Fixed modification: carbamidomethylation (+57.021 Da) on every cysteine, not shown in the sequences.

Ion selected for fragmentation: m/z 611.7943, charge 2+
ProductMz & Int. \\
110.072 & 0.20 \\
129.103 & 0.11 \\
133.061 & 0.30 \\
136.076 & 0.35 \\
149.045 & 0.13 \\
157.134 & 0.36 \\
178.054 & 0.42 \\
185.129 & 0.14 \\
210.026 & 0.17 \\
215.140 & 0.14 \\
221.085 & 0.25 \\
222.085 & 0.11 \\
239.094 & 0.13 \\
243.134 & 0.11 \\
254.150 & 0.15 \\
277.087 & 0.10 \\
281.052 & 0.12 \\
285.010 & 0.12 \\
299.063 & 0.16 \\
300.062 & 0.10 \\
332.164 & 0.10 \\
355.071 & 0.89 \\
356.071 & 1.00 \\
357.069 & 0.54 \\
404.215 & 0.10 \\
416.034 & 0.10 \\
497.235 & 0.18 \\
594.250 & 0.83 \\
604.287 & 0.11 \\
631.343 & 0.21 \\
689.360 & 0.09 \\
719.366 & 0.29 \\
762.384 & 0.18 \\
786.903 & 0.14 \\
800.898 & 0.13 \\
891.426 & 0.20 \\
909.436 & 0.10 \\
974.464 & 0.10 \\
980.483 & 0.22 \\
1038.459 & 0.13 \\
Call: AIM(ox)EMGAVAADK
Chance of being right: 0.90
Competing matches: none found
Modified residues: oxidation on M3
Intensity explained: 18%
Backbone bonds with an ion: 5 of 11
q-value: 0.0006
Source protein: BAG family molecular chaperone regulator 3 (BAG3, O95817)
Protein positions: 523-534
Organism: Homo sapiens
Precursor neutral mass: 1221.574 Da
Order not shown by the fragments: A1-I2, G6-V8, A9-K12
Labelled peaks: 129.103 (y1-H2O), 157.134 (a2), 185.129 (b2), 332.164 (b3), 404.215 (y4), 631.343 (y7), 762.384 (y8), 891.426 (y9), 974.464 (y10-CH4SO), 1038.459 (y10)

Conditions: The sample was sourced from Homo sapiens. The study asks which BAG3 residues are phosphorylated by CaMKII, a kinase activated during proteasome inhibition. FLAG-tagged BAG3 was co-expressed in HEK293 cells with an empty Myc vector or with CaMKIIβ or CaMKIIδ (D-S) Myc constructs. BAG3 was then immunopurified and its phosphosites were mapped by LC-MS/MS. Sample conditions: strain: HEK293; material: cells; genotype: BAG3-FLAG + empty Myc vector; extract: anti-FLAG immunoprecipitate, BAG3 gel band, trypsin digest. Protein digestion was performed with trypsin. Instrument = Q Exactive; fragmentation = HCD.